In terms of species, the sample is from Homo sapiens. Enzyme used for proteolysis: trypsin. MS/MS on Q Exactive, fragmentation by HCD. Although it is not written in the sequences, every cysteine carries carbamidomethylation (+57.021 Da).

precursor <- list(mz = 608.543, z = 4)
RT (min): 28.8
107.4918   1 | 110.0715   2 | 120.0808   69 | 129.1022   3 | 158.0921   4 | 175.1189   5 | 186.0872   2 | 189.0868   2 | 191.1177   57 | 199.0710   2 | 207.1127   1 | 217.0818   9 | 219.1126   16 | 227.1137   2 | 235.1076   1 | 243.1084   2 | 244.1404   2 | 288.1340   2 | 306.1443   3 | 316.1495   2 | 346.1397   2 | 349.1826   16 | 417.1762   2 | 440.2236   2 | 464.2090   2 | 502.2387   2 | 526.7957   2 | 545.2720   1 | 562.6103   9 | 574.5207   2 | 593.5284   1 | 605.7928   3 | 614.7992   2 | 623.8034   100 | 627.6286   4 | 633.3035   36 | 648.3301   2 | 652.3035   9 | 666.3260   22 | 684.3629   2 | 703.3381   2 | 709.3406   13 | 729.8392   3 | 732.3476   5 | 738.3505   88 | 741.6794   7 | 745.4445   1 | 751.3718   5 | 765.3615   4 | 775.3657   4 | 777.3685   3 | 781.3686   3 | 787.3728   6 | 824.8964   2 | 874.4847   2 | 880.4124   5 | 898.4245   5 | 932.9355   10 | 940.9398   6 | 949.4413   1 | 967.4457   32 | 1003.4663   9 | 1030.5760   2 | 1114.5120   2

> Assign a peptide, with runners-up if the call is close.
AFSEVPDRAPDSRPEEALDSSR (prob. 0.99)

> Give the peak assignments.
Imm-F	120.0808
y1-NH3	158.0921
y1	175.1189
int(SE-CO)	189.0868
a2	191.1177
int(SE-H2O)	199.0710
int(FS-CO)	207.1127
int(SE)	217.0818
b2	219.1126
int(FS)	235.1076
y2-H2O	244.1404
b3-H2O	288.1340
b3	306.1443
int(SEV)	316.1495
y3	349.1826
b4-H2O	417.1762
int(PDRA)	440.2236
y4	464.2090
y9 2+	502.2387
y15 3+	562.6103
y11-H2O 2+	614.7992
y11 2+	623.8034
y17 3+	633.3035
y6	648.3301
int(PDRAPD)	652.3035
y18 3+	666.3260
y19 3+	709.3406
y13 2+	729.8392
y20 3+	738.3505
y14 2+	765.3615
y7	777.3685
y21 3+	787.3728
y17-NH3 2+	940.9398
y9	1003.4663

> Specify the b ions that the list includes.
b2 and b3.

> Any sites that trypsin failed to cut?
Yes, 1: after R8.

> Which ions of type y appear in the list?
y1, y3, y4, y6, y7, y9, y11, y13, y14, y15, y17, y18, y19, y20 and y21.